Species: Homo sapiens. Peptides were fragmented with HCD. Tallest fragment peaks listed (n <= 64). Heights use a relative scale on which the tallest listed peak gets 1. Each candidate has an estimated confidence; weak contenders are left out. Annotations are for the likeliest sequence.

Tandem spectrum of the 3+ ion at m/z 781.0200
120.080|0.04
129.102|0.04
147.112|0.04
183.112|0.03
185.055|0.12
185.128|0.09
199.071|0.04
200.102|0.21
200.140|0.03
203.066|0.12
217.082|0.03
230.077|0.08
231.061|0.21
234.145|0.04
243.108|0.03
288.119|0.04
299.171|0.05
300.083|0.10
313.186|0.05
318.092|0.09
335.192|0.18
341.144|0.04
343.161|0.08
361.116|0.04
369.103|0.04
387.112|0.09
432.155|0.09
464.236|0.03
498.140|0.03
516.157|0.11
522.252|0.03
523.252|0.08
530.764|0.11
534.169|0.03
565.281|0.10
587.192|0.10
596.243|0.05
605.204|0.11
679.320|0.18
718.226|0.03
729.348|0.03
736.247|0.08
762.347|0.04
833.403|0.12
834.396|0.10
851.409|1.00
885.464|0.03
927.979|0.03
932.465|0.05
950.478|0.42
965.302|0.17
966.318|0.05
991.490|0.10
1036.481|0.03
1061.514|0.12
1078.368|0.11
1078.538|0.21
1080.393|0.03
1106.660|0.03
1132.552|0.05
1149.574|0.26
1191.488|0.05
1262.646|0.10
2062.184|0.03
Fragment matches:
mz,ion
147.11,y1 +K
234.15,y2 +S
335.19,y3 +T
464.24,y4 +E
565.28,y5 +T
679.32,y6 +N
851.41,y8 +AT
950.48,y9 +V
1078.54,y10 +Q
1149.57,y11 +A
1262.65,y12 +L
231.06,b2 +DD
318.09,b3 +S
534.17,b5 +SE
605.20,b6 +A
736.25,b7 +M
965.30,b9 +ND
1191.49,b11 +IL
129.10,y1-H2O
833.40,y8-H2O
932.47,y9-H2O
1061.51,y10-NH3
530.76,y10-H2O++
1132.55,y11-NH3
300.08,b3-H2O
387.11,b4-H2O
516.16,b5-H2O
587.19,b6-H2O
718.23,b7-H2O
203.07,a2
185.13,internal LA
199.07,internal SE-H2O
200.10,internal AQ
217.08,internal SE
230.08,internal ND
288.12,internal SEA
299.17,internal AQV
313.19,internal LAQ
343.16,internal NDI
361.12,internal MND
432.16,internal AMND
Assignment: DDSSEAMNDILAQVATNTETSK picked at isotope +1
Certainty: 90%
PTMs: none; Monoisotopic mass: 2339.0435 Da; Share of listed intensity explained: 82%; Bonds covered: 17 of 21; Protein match: AP-1 complex subunit gamma-1 (AP1G1, O43747); Protein's organism: Homo sapiens